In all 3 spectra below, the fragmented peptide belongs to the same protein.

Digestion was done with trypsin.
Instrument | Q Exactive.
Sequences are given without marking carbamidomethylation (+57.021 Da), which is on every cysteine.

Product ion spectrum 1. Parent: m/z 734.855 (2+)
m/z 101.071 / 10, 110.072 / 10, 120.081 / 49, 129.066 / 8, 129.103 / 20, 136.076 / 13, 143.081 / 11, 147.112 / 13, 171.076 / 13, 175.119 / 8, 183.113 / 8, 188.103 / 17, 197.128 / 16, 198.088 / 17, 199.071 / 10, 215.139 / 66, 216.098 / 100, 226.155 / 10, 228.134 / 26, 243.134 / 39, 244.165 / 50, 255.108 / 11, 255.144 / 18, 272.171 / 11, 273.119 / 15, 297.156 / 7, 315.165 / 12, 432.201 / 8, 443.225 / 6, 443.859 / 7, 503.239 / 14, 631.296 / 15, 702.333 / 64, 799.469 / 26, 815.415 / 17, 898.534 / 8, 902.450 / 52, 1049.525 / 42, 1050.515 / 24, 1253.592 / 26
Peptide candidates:
- NTGFFSIAQACPR (very strong)
Annotation: {"y1 +R": 175.12, "y2 +P": 272.17, "y3 +C": 432.20, "y4 +A": 503.24, "y5 +Q": 631.30, "y6 +A": 702.33, "y7 +I": 815.42, "y8 +S": 902.45, "y9 +F": 1049.53, "y11 +GF": 1253.59, "b2 +NT": 216.10, "b3 +G": 273.12, "y2-NH3": 255.14, "b2-H2O": 198.09, "b2-NH3": 199.07, "b3-H2O": 255.11, "a2": 188.10, "immonium Q": 101.07, "immonium F": 120.08}

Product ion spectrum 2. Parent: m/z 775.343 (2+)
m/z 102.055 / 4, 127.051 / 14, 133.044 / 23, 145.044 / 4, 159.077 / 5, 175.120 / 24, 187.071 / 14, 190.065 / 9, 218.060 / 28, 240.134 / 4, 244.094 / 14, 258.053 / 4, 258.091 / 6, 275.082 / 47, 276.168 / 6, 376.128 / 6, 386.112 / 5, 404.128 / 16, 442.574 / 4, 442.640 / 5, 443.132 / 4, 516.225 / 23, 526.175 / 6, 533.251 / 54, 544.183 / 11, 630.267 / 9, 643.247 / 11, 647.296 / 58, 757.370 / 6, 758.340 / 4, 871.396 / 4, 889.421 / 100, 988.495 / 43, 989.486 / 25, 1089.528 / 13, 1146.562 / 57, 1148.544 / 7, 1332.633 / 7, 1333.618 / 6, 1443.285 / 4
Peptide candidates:
- CGGEGTVIENPCTR (very strong)
Annotation: {"y1 +R": 175.12, "y2 +T": 276.17, "y4 +PC": 533.25, "y5 +N": 647.30, "y7 +IE": 889.42, "y8 +V": 988.50, "y10 +GT": 1146.56, "y12 +GE": 1332.63, "b2 +CG": 218.06, "b3 +G": 275.08, "b4 +E": 404.13, "y4-NH3": 516.23, "y5-NH3": 630.27, "b4-H2O": 386.11, "b5-H2O": 443.13, "b6-H2O": 544.18, "b7-H2O": 643.25, "a1": 133.04, "a2": 190.07, "a4": 376.13, "int. GT": 159.08, "int. GE": 187.07, "int. EN": 244.09, "int. PC": 258.09, "immonium E": 102.06}

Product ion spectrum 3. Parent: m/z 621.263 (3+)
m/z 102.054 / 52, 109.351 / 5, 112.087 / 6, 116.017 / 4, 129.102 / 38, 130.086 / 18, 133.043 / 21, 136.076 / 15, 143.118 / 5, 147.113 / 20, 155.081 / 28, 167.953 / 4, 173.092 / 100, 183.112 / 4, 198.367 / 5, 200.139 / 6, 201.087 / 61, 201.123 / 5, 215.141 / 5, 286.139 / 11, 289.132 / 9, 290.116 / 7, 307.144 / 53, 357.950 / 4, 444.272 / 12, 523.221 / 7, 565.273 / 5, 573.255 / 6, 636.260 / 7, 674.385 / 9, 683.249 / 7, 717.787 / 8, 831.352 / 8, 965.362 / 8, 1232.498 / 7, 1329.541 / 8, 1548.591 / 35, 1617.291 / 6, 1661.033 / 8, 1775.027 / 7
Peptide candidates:
- AELNYSRDETCSECK (very strong)
Annotation: {"y1 +K": 147.11, "y2 +C": 307.14, "y4 +SE": 523.22, "y5 +C": 683.25, "y10^2": 636.26, "y11^2 +Y": 717.79, "y12 +N": 1548.59, "y13^2 +L": 831.35, "b2 +AE": 201.09, "y1-H2O": 129.10, "y1-NH3": 130.09, "y2-H2O": 289.13, "y2-NH3": 290.12, "b5-H2O": 573.26, "a2": 173.09, "immonium E": 102.05, "immonium R-NH3": 112.09, "immonium C(cam)": 133.04, "immonium Y": 136.08}

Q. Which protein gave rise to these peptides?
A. Chaperone protein DnaJ (dnaJ, A0A0B7GUY6, Treponema phagedenis).

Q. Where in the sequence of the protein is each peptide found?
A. AELNYSRDETCSECK (148-162), NTGFFSIAQACPR (186-198), CGGEGTVIENPCTR (199-212).

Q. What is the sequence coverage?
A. Together they cover 42 out of 374 residues (11%).